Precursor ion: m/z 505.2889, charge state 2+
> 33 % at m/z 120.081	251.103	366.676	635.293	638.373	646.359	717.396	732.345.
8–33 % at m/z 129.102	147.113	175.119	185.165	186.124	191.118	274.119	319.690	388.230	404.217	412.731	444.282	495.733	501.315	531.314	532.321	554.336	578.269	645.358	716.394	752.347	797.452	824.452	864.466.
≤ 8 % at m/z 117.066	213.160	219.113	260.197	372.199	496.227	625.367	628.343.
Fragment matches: 175.119: y1 | 186.124: b2 | 319.690: y5²⁺ | 372.199: b3 | 388.230: y3 | 404.217: y6-NH3²⁺ | 412.731: y6²⁺ | 501.315: y4 | 638.373: y5 | 824.452: y6
Candidate peptides:
1. GKWHLVNR: 0.98
Molecular formula: C46H72N16O10; Calculated mass: 1008.5617 Da; Precursor mass error: +1.5 ppm; Matched intensity: 17%; Cleavages seen: 5 of 7; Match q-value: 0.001; Organism: Akkermansia muciniphila; Cleavage: one end was not made by the enzyme; Residues whose order the peaks leave open: G1-K2, V6-N7

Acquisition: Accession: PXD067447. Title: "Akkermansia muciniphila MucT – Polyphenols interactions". The sample originates from Akkermansia muciniphila ATCC BAA-835. The proteins had been digested by trypsin. Data were collected with HCD fragmentation on Orbitrap Exploris 480.